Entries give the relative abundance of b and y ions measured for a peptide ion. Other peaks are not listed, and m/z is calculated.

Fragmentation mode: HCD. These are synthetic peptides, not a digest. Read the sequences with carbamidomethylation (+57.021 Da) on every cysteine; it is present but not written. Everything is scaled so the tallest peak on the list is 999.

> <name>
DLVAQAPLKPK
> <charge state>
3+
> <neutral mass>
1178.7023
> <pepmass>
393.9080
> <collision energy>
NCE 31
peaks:
147.113 437 = y1
229.118 826 = b2
244.166 320 = y2
291.702 179 = y5^2+
327.221 134 = y6^2+
328.187 169 = b3
372.261 121 = y3
391.250 125 = y7^2+
399.224 13 = b4
426.769 559 = y8^2+
476.303 597 = y9^2+
485.345 66 = y4
517.306 27 = b10^2+
532.845 3 = y10^2+
582.397 999 = y5
653.434 748 = y6
781.493 170 = y7
852.530 107 = y8

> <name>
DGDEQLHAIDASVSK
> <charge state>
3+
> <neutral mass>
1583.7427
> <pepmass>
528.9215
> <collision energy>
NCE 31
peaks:
147.113 778 = y1
173.056 999 = b2
210.626 19 = y4^2+
234.145 679 = y2
246.145 73 = y5^2+
288.083 255 = b3
333.213 136 = y3
417.125 78 = b4
420.245 172 = y4
464.248 559 = y9^2+
490.228 74 = b9^2+
491.282 495 = y5
520.790 434 = y10^2+
545.184 16 = b5
584.820 126 = y11^2+
606.309 504 = y6
626.776 32 = b12^2+
649.341 543 = y12^2+
706.854 267 = y13^2+
719.393 337 = y7
735.365 232 = y14^2+
790.430 490 = y8
795.327 30 = b7
866.364 29 = b8
927.489 232 = y9
979.448 50 = b9
1040.573 59 = y10

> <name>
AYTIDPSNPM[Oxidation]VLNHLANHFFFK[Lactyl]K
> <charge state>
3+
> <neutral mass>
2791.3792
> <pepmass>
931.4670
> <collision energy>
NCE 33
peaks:
147.113 235 = y1
235.108 999 = b2
336.155 701 = b3
347.229 258 = y2
494.297 330 = y3
641.366 233 = y4
788.434 152 = y5
925.493 275 = y6
966.003 258 = y15^2+
1039.536 106 = y7
1110.573 261 = y8
1115.067 500 = y18^2+
1172.581 124 = y19^2+
1223.657 200 = y9
1474.759 156 = y11
1587.843 118 = y12

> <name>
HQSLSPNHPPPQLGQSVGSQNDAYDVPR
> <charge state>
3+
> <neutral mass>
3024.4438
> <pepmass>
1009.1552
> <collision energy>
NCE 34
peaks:
175.119 297 = y1
266.125 724 = b2
272.172 490 = y2
353.157 175 = b3
371.240 706 = y3
451.217 277 = b8^2+
466.241 115 = b4
486.267 142 = y4
499.744 50 = b9^2+
553.273 309 = b5
649.330 136 = y5
660.813 79 = y12^2+
660.826 79 = b12^2+
717.368 88 = b13^2+
720.367 536 = y6
764.369 309 = b7
809.908 57 = b15^2+
835.394 131 = y7
853.411 114 = y16^2+
853.424 114 = b16^2+
901.427 999 = b8
931.469 109 = b18^2+
949.437 226 = y8
965.966 251 = y18^2+
998.480 113 = b9
1014.493 549 = y19^2+
1063.019 932 = y20^2+
1164.528 165 = y10
1221.549 717 = y11
1280.612 74 = y24^2+
1320.618 249 = y12
1380.670 172 = y26^2+
1407.650 276 = y13
1592.730 261 = y15
1705.814 108 = y16
1930.925 125 = y18

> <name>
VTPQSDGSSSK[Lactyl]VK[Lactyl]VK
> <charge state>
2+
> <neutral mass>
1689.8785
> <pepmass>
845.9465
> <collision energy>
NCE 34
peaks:
147.113 136 = y1
201.123 73 = b2
246.181 142 = y2
298.176 12 = b3
426.235 20 = b4
446.297 354 = y3
545.366 146 = y4
573.767 8 = b11^2+
623.302 19 = b12^2+
628.294 12 = b6
697.362 25 = y12^2+
745.482 93 = y5
745.888 946 = y13^2+
796.412 65 = y14^2+
832.514 130 = y6
919.546 230 = y7
946.411 46 = b10
1006.578 119 = y8
1063.599 370 = y9
1146.527 15 = b11
1178.626 249 = y10
1245.596 72 = b12
1265.658 999 = y11
1393.717 108 = y12
1490.770 160 = y13